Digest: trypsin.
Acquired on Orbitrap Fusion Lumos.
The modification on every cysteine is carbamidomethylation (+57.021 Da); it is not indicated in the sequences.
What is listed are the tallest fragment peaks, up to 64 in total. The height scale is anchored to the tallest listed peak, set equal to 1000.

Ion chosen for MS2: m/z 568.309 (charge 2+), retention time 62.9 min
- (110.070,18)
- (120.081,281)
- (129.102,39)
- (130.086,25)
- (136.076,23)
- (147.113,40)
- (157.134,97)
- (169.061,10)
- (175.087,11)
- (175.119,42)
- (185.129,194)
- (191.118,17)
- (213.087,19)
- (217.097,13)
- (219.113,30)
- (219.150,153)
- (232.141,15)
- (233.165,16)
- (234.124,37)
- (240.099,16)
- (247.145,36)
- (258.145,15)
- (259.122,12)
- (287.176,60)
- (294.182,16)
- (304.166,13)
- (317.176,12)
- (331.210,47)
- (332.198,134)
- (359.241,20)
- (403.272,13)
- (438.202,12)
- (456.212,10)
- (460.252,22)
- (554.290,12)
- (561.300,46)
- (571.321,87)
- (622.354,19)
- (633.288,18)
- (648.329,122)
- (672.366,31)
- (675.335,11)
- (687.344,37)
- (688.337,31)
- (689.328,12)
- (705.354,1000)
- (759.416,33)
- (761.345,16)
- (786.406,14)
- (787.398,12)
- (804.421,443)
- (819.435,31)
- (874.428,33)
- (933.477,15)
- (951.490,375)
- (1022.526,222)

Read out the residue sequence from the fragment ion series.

The precursor's neutral mass is 1134.603 Da, given m/z 568.309 and charge 2+.

From a start of water plus a proton (19.018), the y ions read from the C-terminal end:
y1 175.119: +156.101 = R
y2 232.141: +57.022 = G
y3 331.210: +99.069 = V
y4 460.252: +129.042 = E
y5 561.300: +101.048 = T
y6 648.329: +87.029 = S
y7 705.354: +57.025 = G
y8 804.421: +99.067 = V
y9 951.490: +147.069 = F
y10 1022.526: +71.036 = A
Whole peptide (MH+) minus the last y ion: 113.08 = L/I

b series, N-terminal residue first, counted from a proton (1.007):
b2 185.129: +184.122 = a gap consistent with A + L/I
b3 332.198: +147.069 = F

The peptide comes out as IAFVGSTEVGR, calculated mass 1134.603 Da. The masses do not tell L from I, so that choice is not read from the ladders.

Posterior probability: 0.99
Peaks accounted for: 120.081 = imm. F; 157.134 = a2; 175.119 = y1; 185.129 = b2; 191.118 = internal-AF-CO; 219.113 = internal-AF; 219.150 = internal-FV-CO; 232.141 = y2; 247.145 = internal-FV; 304.166 = internal-FVG; 331.210 = y3; 332.198 = b3; 460.252 = y4; 561.300 = y5; 648.329 = y6; 687.344 = y7-H2O; 705.354 = y7; 786.406 = y8-H2O; 787.398 = b8-H2O; 804.421 = y8; 933.477 = y9-H2O; 951.490 = y9; 1022.526 = y10
Likely co-fragmented peptide: EGEFTPDALR/2 at m/z 567.77, with 359.241 = y3; 571.321 = y5; 672.366 = y6; 819.435 = y7